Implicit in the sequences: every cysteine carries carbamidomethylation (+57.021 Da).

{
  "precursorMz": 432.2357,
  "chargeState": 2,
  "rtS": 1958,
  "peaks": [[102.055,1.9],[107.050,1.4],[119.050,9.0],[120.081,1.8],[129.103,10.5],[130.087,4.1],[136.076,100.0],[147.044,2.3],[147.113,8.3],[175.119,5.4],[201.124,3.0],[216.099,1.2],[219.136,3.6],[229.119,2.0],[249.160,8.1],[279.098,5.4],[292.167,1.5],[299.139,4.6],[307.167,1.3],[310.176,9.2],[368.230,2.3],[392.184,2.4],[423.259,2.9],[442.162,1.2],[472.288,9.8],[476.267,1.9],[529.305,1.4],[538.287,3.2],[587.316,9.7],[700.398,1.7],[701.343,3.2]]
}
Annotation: 175.119 (y1), 472.288 (y4), 229.119 (b2), 392.184 (b3), 368.230 (y3-NH3), 201.124 (a2), 136.076 (imm(Y))
Sequence: [Acetyl]-VSYSPLR (0.80)

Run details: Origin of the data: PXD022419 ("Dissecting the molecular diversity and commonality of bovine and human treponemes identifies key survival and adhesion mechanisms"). The sample: organism: Treponema pedis; material: cell pellet. Digestion was done with trypsin. Run on Q Exactive.